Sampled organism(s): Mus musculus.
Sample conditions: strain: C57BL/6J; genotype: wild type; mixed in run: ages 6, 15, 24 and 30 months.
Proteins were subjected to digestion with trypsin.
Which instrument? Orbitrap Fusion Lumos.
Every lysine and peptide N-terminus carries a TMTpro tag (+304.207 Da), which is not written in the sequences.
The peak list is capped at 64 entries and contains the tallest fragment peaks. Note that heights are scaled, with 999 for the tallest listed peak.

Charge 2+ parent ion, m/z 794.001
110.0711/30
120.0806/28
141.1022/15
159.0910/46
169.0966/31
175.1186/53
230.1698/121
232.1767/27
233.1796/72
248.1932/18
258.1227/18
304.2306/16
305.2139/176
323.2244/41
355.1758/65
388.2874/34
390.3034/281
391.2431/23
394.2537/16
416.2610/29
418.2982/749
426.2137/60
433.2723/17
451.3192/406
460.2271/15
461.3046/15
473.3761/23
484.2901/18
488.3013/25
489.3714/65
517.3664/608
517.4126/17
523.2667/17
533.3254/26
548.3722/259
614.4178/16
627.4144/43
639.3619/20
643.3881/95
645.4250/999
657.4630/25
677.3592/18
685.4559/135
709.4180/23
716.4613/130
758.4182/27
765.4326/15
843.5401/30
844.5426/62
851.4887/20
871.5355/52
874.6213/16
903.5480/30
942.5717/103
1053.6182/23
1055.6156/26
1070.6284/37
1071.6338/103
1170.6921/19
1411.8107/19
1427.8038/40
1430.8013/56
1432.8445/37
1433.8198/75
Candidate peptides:
1) IVPAWAPPK, probability 99%
Modified residues: only the fixed ones | Chemical formula: C65[13C]14H125N13[15N]4O16 | Calculated monoisotopic mass: 1585.9841 Da | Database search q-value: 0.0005 | Protein: Large ribosomal subunit protein mL45 (Mrpl45, Q9D0Q7) | Position in protein: 265-273 | Species: Mus musculus | Order not fixed by the main ion series: none
Peak annotations:
451.3192 → y1
548.3722 → y2
645.4250 → y3
716.4613 → y4
1070.6284 → y7
418.2982 → b1
517.3664 → b2
614.4178 → b3
685.4559 → b4
871.5355 → b5
942.5717 → b6
627.4144 → y3-H2O
390.3034 → a1
489.3714 → a2
657.4630 → a4
843.5401 → a5
141.1022 → int(PA-CO)
169.0966 → int(PA)
258.1227 → int(AW)
355.1758 → int(PAW)
426.2137 → int(PAWA)
523.2667 → int(PAWAP)
159.0910 → immonium W
305.2139 → tag ion